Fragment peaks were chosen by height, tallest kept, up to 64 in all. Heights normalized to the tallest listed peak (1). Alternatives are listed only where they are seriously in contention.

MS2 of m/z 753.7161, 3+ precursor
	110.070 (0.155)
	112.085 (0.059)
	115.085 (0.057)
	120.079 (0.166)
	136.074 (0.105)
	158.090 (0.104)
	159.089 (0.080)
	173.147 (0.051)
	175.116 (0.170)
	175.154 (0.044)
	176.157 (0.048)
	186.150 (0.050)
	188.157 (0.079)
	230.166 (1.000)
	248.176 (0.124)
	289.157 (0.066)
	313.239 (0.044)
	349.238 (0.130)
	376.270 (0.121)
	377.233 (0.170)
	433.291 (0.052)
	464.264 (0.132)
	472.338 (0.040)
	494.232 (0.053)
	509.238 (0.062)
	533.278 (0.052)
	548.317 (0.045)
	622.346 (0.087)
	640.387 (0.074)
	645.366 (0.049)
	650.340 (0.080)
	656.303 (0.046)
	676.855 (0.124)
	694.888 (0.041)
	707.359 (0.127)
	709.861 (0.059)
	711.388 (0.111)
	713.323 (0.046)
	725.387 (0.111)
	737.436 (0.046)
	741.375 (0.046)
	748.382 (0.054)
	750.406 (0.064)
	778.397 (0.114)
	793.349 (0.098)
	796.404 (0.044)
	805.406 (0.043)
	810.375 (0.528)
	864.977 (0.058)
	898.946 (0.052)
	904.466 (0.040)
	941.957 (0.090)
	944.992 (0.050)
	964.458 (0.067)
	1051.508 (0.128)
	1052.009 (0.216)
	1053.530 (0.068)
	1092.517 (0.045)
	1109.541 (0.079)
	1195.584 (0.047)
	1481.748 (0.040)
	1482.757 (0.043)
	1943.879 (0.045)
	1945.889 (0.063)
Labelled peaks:
175.116,y1+ +R
289.157,y3+ +GG
509.238,y5+ +GY
656.303,y6+ +F
713.323,y7+ +G
810.375,y8+ +P
676.855,y11++ +GQK(tmt)
1481.748,y12+ +E
741.375,y12++
805.406,y14++ +GA
941.957,y16++ +SW
377.233,b1+ +(tmt)-F
464.264,b2+ +S
650.340,b3+ +W
707.359,b4+ +G
778.397,b5+ +A
964.458,b7+ +EG
1092.517,b8+ +Q
725.387,b9++ +K(tmt)
904.466,b13++
158.090,y1-NH3+
793.349,y8-NH3+
796.404,y14-H2O++
349.238,a1+
622.346,a3+
750.406,a5+
640.387,GQK(tmt)P internal
112.085,imm R-NH3
120.079,imm F
136.074,imm Y
159.089,imm W
230.166,cleaved tag
1482.757,y12+ iso1
Possible sequences:
1. (tmt)-FSWGAEGQK(tmt)PGFGYGGR (99%)
Error: -16.5 ppm | Share of listed intensity explained: 66% | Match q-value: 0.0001 | Neutral mass: 2258.126 Da

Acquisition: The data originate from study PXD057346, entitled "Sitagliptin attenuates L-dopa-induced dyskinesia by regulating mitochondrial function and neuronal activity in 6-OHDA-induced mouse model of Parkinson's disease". Origin (species): Mus musculus. Sample conditions: run type: fraction series; material: striatum; mixed conditions: vehicle + L-dopa and sitagliptin + L-dopa; fraction: fraction 01. Cleaved with trypsin. Data were collected with HCD fragmentation on Orbitrap Exploris 240.